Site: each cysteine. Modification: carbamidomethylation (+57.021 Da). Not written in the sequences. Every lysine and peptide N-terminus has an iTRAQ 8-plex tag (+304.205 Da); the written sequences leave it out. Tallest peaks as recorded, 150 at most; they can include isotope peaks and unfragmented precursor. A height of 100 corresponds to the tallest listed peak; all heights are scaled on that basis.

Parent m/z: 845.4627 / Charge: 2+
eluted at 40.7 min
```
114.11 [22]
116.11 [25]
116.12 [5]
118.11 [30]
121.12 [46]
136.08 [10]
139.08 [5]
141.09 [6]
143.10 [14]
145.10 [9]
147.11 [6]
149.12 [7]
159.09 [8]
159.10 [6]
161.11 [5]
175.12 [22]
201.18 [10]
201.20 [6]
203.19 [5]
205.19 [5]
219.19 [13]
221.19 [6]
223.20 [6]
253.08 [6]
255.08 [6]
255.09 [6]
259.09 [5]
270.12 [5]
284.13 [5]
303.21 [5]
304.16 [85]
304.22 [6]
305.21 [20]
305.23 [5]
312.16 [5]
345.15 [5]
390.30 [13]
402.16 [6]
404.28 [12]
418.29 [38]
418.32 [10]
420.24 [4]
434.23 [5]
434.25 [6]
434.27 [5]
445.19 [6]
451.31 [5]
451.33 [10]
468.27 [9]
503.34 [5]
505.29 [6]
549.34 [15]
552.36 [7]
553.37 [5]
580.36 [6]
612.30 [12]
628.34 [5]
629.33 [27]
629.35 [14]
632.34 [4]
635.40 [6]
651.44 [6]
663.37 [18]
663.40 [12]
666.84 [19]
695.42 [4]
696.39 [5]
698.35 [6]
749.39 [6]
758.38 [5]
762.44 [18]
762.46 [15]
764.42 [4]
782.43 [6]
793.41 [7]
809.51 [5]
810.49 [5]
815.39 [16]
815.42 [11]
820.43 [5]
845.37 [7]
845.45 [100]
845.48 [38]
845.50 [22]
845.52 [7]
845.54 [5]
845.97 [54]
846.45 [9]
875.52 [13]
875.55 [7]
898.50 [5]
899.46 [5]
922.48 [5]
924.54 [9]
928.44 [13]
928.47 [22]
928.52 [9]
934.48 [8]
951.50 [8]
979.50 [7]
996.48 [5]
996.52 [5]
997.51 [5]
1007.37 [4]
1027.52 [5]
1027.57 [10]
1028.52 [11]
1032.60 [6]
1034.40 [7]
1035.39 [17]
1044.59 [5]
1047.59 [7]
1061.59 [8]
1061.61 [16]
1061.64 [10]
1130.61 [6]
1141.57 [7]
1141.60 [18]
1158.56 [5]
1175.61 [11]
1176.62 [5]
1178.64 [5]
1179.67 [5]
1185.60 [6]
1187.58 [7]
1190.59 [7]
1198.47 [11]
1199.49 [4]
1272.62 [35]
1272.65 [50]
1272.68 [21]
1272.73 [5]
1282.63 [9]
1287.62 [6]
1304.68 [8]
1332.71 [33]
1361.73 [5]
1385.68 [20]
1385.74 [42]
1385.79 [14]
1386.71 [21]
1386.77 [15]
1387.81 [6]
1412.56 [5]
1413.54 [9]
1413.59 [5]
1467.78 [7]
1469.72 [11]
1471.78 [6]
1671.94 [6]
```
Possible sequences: {"IMNVIGEPIDER": "99%"}
PTMs: only the fixed ones
Calculated monoisotopic mass: 1688.9074 Da
Error: +2.0 ppm
Intensity explained: 35%
Bonds covered: 9 of 11
Fragment matches: 114.11 = tag reporter, 116.11 = tag reporter, 116.12 = tag reporter, 118.11 = tag reporter, 121.12 = tag reporter, 175.12 = y1, 304.16 = y2, 390.30 = a1, 402.16 = y3-NH3, 418.29 = b1, 549.34 = b2, 612.30 = y5-NH3, 629.33 = y5, 663.37 = b3, 758.38 = y6, 762.46 = b4, 815.39 = y7, 845.45 = precursor++, 875.52 = b5, 928.47 = y8, 1027.52 = y9, 1044.59 = b7-NH3, 1061.59 = b7, 1141.60 = y10, 1272.62 = y11, 1386.77 = b10

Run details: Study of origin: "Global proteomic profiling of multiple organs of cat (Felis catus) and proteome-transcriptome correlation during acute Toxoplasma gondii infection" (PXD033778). This one is from Felis catus. Experimental condition: time: 7 days post-infection. The protease here was trypsin. Tandem mass spectra were obtained on TripleTOF 5600.